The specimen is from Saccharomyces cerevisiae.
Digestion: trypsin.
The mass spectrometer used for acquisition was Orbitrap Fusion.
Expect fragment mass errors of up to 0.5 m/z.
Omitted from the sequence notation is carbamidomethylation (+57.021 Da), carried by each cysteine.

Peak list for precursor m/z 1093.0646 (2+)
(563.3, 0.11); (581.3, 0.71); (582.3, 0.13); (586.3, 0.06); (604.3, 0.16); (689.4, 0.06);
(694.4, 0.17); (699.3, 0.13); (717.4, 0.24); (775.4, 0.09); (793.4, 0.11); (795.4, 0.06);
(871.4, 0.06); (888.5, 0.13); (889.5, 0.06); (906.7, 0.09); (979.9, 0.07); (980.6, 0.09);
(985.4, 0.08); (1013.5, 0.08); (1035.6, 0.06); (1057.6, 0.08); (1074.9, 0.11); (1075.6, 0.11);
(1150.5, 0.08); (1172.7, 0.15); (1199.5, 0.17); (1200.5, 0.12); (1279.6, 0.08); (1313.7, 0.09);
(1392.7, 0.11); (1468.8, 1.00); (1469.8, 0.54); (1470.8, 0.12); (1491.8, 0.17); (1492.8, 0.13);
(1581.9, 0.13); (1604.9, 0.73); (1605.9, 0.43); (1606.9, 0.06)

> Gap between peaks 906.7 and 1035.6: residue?
The residue mass of glutamate (E) is 129.0, which matches the gap of 128.9.

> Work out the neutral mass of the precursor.
That works out to 2184.115 Da: (m/z − 1.00728) × 2.

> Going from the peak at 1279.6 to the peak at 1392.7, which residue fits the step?
The gap comes to 113.1. The residue that fits is leucine or isoleucine (L/I), residue mass 113.1.

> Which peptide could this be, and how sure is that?
PETFEIPQAHEIVIPSYSK
Assignment confidence: 99%
Runners-up: none in contention

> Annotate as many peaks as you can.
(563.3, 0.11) [y5-H2O+]; (581.3, 0.71) [y5+]; (582.3, 0.13) [y5+ isotope]; (586.3, 0.06) [b5-H2O+]; (604.3, 0.16) [b5+]; (689.4, 0.06) [a6+];
(694.4, 0.17) [y6+]; (699.3, 0.13) [b6-H2O+]; (717.4, 0.24) [b6+]; (775.4, 0.09) [y7-H2O+]; (793.4, 0.11) [y7+]; (795.4, 0.06) [none];
(871.4, 0.06) [none]; (888.5, 0.13) [y8-H2O+]; (889.5, 0.06) [none]; (906.7, 0.09) [y8+]; (979.9, 0.07) [none]; (980.6, 0.09) [none];
(985.4, 0.08) [none]; (1013.5, 0.08) [b9+]; (1035.6, 0.06) [y9+]; (1057.6, 0.08) [none]; (1074.9, 0.11) [none]; (1075.6, 0.11) [none];
(1150.5, 0.08) [b10+]; (1172.7, 0.15) [y10+]; (1199.5, 0.17) [none]; (1200.5, 0.12) [none]; (1279.6, 0.08) [b11+]; (1313.7, 0.09) [none];
(1392.7, 0.11) [b12+]; (1468.8, 1.00) [y13+]; (1469.8, 0.54) [y13+ isotope]; (1470.8, 0.12) [none]; (1491.8, 0.17) [b13+]; (1492.8, 0.13) [b13+ isotope];
(1581.9, 0.13) [y14+]; (1604.9, 0.73) [b14+]; (1605.9, 0.43) [b14+ isotope]; (1606.9, 0.06) [none]

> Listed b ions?
b5, b6, b9, b10, b11, b12, b13 and b14.

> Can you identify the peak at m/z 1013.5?
For m/z 1013.5, the assignment is b9+: the first 9 residues (PETFEIPQA), charge 1+.

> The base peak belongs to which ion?
m/z 1468.8: y13+, the last 13 residues (PQAHEIVIPSYSK), charge 1+.

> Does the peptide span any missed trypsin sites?
None.